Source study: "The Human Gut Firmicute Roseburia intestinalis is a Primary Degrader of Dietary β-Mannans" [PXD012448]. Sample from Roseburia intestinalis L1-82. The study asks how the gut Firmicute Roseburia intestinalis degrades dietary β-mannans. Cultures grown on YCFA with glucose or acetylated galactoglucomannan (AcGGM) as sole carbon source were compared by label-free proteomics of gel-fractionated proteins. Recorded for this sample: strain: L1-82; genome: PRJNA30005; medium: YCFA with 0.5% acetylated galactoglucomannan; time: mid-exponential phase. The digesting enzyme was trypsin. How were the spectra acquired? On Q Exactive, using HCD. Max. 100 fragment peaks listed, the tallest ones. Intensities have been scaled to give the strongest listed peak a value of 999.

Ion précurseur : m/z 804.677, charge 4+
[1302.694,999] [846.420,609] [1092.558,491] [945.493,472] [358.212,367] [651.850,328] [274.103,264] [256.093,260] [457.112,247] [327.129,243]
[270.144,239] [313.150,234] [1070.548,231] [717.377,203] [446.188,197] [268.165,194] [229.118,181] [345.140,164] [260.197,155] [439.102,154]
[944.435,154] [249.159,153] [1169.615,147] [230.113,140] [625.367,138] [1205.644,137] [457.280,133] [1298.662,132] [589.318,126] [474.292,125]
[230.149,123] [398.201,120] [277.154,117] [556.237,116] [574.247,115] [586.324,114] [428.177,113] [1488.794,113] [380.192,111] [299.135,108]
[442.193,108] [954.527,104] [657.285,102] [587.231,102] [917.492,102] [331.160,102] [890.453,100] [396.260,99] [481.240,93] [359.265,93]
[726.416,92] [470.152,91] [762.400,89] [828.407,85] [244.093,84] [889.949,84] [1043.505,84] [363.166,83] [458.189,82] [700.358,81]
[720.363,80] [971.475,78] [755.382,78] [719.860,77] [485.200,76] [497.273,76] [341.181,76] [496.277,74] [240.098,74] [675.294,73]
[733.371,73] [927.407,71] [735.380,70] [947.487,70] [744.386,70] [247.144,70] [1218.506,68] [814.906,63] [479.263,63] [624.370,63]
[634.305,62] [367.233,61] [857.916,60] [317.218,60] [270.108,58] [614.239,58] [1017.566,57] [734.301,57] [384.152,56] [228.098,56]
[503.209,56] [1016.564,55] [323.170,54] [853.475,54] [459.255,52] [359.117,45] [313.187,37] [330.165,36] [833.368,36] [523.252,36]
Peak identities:
- 260.197: y2 +IK
- 359.265: y3 +V
- 474.292: y4 +D
- 589.318: y5 +D
- 717.377: y6 +Q
- 846.420: y7 +E
- 945.493: y8 +V
- 1092.558: y9 +F
- 1205.644: y10 +L
- 1302.694: y11 +P
- 651.850: y11^2
- 1488.794: y13 +SV
- 274.103: b3 +GDT
- 345.140: b4 +A
- 446.188: b5 +T
- 503.209: b6 +G
- 574.247: b7 +A
- 675.294: b8 +T
- 971.475: b11 +KPA
- 1070.548: b12 +V
- 1169.615: b13 +V
- 1298.662: b14 +E
- 700.358: b15^2 +T
- 814.906: b18^2 +GAT
- 828.407: y7-18
- 256.093: b3-18
- 327.129: b4-18
- 428.177: b5-18
- 485.200: b6-18
- 556.237: b7-18
- 657.285: b8-18
- 719.860: b16-18^2
- 755.382: b17-18^2
- 229.118: internal-VE
- 230.113: internal-ATG
- 230.149: internal-TK
- 244.093: internal-QD
- 247.144: internal-FV
- 268.165: internal-PAV
- 330.165: internal-VET
- 331.160: internal-TATG
- 358.212: internal-PLF
- 359.117: internal-QDD
- 367.233: internal-PAVV
- 396.260: internal-KPAV
- 457.280: internal-VPLF
- 458.189: internal-QDDV
- 496.277: internal-PAVVE
- 586.324: internal-PLFVE
- 720.363: b16-18^2 isotope
Possible sequences:
1. GDTATGATKPAVVETGATVSVPLFVEQDDVIK: 99%
Modifications: none | Chemical formula: C141H231N35O50 | Bond coverage: 23 of 31 | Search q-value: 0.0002 | From protein: Elongation factor P (efp, C7GF78) | Position in protein: 142-173